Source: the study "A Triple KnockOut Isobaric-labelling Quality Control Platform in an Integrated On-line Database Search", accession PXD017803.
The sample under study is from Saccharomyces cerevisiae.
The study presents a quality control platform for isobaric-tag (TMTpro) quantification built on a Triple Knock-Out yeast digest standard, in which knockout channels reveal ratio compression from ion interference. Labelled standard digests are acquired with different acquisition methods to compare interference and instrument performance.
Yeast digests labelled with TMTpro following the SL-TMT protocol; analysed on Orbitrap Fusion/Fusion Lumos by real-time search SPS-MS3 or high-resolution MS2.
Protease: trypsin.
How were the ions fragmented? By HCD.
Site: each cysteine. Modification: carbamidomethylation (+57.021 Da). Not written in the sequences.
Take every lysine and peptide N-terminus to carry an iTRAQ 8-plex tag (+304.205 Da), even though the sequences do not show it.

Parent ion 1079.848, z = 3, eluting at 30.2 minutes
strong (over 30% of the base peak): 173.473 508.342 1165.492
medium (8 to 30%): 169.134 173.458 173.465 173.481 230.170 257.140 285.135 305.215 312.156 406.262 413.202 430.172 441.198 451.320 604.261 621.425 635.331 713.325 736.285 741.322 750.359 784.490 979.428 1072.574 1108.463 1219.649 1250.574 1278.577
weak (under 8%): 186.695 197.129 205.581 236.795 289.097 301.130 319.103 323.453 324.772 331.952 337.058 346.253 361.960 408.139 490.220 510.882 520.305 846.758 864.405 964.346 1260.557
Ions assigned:
mz,ion
451.320,y1
508.342,y2
621.425,y3
784.490,y4
1072.574,y6
1219.649,y7
406.262,b1
520.305,b2
635.331,b3
750.359,b4
864.405,b5
979.428,b6
1108.463,b7
1165.492,b8
1278.577,b9
1260.557,b9-H2O
1250.574,a9
312.156,int. PVD
408.139,int. DEY
430.172,int. EYH
441.198,int. PVDE
604.261,int. PVDEY
741.322,int. PVDEYH
305.215,tag ion
Putative peptide: TNDDNDEGIPVDEYHFCQYLGK
Match confidence: 99%
Elemental formula: C127[13C]14H209N35[15N]2O48S | Calculated mass: 3236.5182 Da | Explained intensity: 53% | Bonds covered: 15 of 21 | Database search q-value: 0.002 | Taxon: Saccharomyces cerevisiae | Stretches of unproven order: P10-H15, C17-Q18